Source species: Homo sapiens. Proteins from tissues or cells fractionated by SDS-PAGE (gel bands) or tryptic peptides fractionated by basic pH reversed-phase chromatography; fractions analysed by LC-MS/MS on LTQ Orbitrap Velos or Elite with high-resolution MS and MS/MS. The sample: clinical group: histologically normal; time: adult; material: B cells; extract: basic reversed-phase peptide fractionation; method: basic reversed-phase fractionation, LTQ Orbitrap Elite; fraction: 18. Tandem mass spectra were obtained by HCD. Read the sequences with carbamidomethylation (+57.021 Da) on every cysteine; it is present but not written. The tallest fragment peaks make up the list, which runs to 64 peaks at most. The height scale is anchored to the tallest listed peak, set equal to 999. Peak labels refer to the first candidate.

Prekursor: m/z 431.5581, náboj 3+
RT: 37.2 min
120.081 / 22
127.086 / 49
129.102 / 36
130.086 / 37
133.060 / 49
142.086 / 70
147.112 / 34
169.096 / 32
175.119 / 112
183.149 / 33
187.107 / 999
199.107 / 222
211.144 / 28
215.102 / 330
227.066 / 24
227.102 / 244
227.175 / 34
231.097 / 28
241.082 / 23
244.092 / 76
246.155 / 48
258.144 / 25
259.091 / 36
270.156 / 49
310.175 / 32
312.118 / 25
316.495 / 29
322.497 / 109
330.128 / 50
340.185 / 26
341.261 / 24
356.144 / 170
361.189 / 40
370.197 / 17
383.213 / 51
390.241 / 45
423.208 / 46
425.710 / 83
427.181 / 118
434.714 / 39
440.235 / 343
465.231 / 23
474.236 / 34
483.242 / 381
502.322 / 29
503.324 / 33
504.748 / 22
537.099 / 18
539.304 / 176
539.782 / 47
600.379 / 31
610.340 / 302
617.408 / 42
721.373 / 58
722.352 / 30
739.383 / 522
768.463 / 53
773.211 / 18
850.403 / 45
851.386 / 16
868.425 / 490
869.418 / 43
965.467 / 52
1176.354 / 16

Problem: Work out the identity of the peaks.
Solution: [(175.119, "y1"), (183.149, "internal LP-CO"), (187.107, "a2"), (199.107, "internal PE-CO"), (211.144, "internal LP"), (215.102, "b2"), (227.102, "internal PE"), (231.097, "internal EE-CO"), (241.082, "internal EE-H2O"), (246.155, "y2"), (259.091, "internal EE"), (270.156, "y5²⁺"), (310.175, "b3-H2O"), (312.118, "internal EEA-H2O"), (322.497, "y9³⁺"), (330.128, "internal EEA"), (340.185, "internal LPE"), (356.144, "internal PEE"), (361.189, "y7-H2O²⁺"), (370.197, "y7²⁺"), (383.213, "y3"), (423.208, "y4-NH3"), (425.710, "y8-H2O²⁺"), (427.181, "internal PEEA"), (434.714, "y8²⁺"), (440.235, "y4"), (474.236, "y9-H2O²⁺"), (483.242, "y9²⁺"), (539.304, "y5"), (539.782, "y10²⁺"), (610.340, "y6"), (721.373, "y7-H2O"), (722.352, "y7-NH3"), (739.383, "y7"), (868.425, "y8")]

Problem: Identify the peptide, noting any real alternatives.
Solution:
* DVLPEEAVGHAR - 0.99